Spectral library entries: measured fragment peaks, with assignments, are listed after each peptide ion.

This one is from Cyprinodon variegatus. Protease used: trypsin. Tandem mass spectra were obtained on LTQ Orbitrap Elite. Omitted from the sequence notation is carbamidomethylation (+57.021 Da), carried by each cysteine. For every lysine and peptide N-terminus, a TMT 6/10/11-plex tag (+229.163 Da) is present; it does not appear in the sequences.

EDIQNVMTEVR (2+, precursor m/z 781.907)
peak 158.0923 / 111 (y1-NH3)
peak 175.1189 / 617 (y1)
peak 188.1598 / 134
peak 201.1232 / 105
peak 230.1702 / 814 (intact tag)
peak 243.1084 / 113
peak 251.2474 / 964
peak 255.2489 / 1000
peak 255.2606 / 942
peak 257.1610 / 111 (y2-NH3)
peak 257.2554 / 383
peak 257.2680 / 458
peak 261.2691 / 431
peak 274.1875 / 342 (y2)
peak 300.1194 / 335
peak 331.2174 / 149 (a1)
peak 359.2134 / 181 (b1)
peak 376.2754 / 151
peak 402.2537 / 116
peak 429.0883 / 541
peak 463.3066 / 146
peak 474.2401 / 730 (b2)
peak 587.3243 / 256 (b3)
peak 715.3817 / 380 (b4)
peak 801.4261 / 105 (a5)
peak 829.4253 / 470 (b5)
peak 830.4185 / 113 (y7-H2O)
peak 928.4891 / 109 (b6)
peak 958.9949 / 125
peak 1054.8376 / 140
peak 1089.5647 / 448 (y9)
peak 1123.4465 / 119
peak 1270.5923 / 126
peak 1333.6333 / 172
peak 1363.1235 / 112
peak 1404.6843 / 190
peak 1405.6704 / 479
peak 1407.6882 / 682
peak 1476.4993 / 127
peak 1506.0457 / 107
Chance of being right: 0.99

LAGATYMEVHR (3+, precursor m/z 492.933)
peak 104.0529 / 21 (imm M)
peak 110.0714 / 43 (imm H)
peak 136.0758 / 151 (imm Y)
peak 175.1189 / 51 (y1)
peak 219.1131 / 11
peak 230.1702 / 38 (intact tag)
peak 237.1238 / 12
peak 251.2475 / 20
peak 252.1457 / 15
peak 253.2417 / 20
peak 255.2486 / 23
peak 255.2609 / 16
peak 295.1514 / 37 (y2-NH3)
peak 312.1780 / 24 (y2)
peak 315.2593 / 15 (a1)
peak 343.2543 / 32 (b1)
peak 394.2198 / 10 (y3-NH3)
peak 411.2466 / 33 (y3)
peak 414.2913 / 33 (b2)
peak 444.2657 / 112
peak 445.7685 / 1000
peak 471.3127 / 103 (b3)
peak 514.3550 / 49 (a4)
peak 540.2890 / 50 (y4)
peak 542.3499 / 89 (b4)
peak 599.3707 / 15
peak 615.4030 / 26 (a5)
peak 625.3862 / 30 (b5-H2O)
peak 643.3972 / 53 (b5)
peak 671.3290 / 59 (y5)
peak 834.3939 / 18 (y6)
Chance of being right: 0.99